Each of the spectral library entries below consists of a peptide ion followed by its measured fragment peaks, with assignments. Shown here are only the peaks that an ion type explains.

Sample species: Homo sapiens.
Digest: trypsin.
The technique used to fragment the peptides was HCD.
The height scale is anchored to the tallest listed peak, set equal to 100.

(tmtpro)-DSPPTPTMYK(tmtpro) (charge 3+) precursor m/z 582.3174
136.08	27	imm. Y
305.22	29	whole tag
420.24	28	b1
451.32	100	y1
489.26	11	b2-H2O
507.27	70	b2
614.38	42	y2
745.43	36	y3
774.43	9	a5
784.42	9	b5-H2O
802.43	21	b5
846.47	13	y4
Reliability: high

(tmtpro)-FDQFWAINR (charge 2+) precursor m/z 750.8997
112.09	7	imm. R-NH3
120.08	29	imm. F
158.09	8	y1-NH3
159.09	34	imm. W
175.12	53	y1
258.12	7	internal WA
272.13	22	y2-NH3
289.16	10	y2
305.21	7	whole tag
334.15	5	internal FW
391.16	7	internal DQF
402.24	9	y3
424.29	10	a1
452.28	9	b1
473.28	12	y4
533.25	5	internal QFWA
567.31	25	b2
659.36	14	y5
667.38	5	a3
695.37	32	b3
742.39	5	precursor-NH3^2
806.43	13	y6
814.44	10	a4
842.44	42	b4
917.47	18	y7-NH3
934.49	100	y7
1000.52	8	a5
1028.51	14	b5
1049.51	12	y8
1099.55	17	b6
Reliability: high

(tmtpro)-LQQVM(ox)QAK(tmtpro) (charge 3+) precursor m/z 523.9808
305.22	35	whole tag
418.30	90	b1
451.32	82	y1
522.36	67	y2
546.36	78	b2
674.42	100	b3
Reliability: high

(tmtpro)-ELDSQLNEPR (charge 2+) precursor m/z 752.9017
112.09	4	imm. R-NH3
158.09	5	y1-NH3
175.12	17	y1
216.10	5	internal SQ
255.15	23	y2-NH3
272.17	100	y2
305.22	8	whole tag
401.21	3	y3
406.26	5	a1
434.26	16	b1
498.23	5	y4-NH3
515.26	3	y4
547.34	6	b2
628.34	4	y5
662.37	27	b3
744.39	3	precursor-NH3^2
749.40	8	b4
756.40	3	y6
826.41	4	y7-NH3
843.43	74	y7
849.47	5	a5
859.45	3	b5-H2O
877.46	19	b5
958.46	7	y8
990.54	8	b6
1071.54	16	y9
1104.59	8	b7
1233.63	9	b8
Reliability: high